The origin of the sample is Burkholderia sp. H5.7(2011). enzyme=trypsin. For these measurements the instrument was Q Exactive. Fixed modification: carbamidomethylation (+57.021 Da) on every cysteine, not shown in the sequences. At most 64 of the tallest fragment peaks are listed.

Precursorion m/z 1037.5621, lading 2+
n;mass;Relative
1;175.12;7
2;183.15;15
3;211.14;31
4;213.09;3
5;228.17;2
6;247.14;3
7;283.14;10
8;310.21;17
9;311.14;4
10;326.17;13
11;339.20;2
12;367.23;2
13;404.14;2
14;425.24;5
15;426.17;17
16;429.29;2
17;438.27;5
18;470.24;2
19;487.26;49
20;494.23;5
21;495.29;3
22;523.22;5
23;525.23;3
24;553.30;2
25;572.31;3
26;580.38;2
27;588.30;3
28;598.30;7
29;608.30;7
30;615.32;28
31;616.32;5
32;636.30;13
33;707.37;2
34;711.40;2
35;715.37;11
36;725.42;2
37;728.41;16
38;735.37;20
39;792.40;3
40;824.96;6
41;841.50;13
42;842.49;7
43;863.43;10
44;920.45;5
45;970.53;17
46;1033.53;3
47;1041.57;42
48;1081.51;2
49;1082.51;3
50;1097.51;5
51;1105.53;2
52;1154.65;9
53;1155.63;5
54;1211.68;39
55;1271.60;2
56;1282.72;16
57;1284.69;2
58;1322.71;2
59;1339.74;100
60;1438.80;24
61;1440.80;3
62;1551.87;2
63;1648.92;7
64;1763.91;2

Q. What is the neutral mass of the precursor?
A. The value is 2073.110 Da, the product of (m/z − 1.00728) and 2.

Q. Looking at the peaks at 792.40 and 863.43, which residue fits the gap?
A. The gap equals 71.03 and corresponds to alanine (A), which has a residue mass of 71.04.

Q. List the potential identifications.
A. FYDPLVGAGIAELIQPNTR, probability 99%

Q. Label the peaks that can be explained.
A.
ion	m/z
y1+	175.12
y4+	487.26
y5+	615.32
y6+	728.41
y7+	841.50
y8+	970.53
y9+	1041.57
y10+	1154.65
y11+	1211.68
y12+	1282.72
y13+	1339.74
y14+	1438.80
y15+	1551.87
y16++	824.96
b2+	311.14
b3+	426.17
b4+	523.22
b5+	636.30
b6+	735.37
b7+	792.40
b8+	863.43
b9+	920.45
b10+	1033.53
y4-NH3+	470.24
y5-NH3+	598.30
y13-NH3+	1322.71
y14-NH3++	711.40
a2+	283.14
a5+	608.30
a6+	707.37
internal PL-CO	183.15
internal PL	211.14
internal DP	213.09
internal PLV	310.21
internal DPL	326.17
internal IQP	339.20
internal PLVG	367.23
internal DPLV	425.24
internal PLVGA	438.27
internal PLVGAG	495.29

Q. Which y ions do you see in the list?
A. y1, y4, y5, y6, y7, y8, y9, y10, y11, y12, y13, y14, y15 and y16.

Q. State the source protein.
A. Cystathionine beta-lyase (C5615_35510, A0A2S8I2H9, Burkholderia cepacia), residues 134 to 152.

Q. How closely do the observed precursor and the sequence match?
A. Compared with the calculated m/z (1037.5520), the error amounts to +9.7 ppm.

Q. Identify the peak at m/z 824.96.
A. Ion: y16++. m/z: 824.96. Corresponds to the last 16 residues (PLVGAGIAELIQPNTR), charge 2+.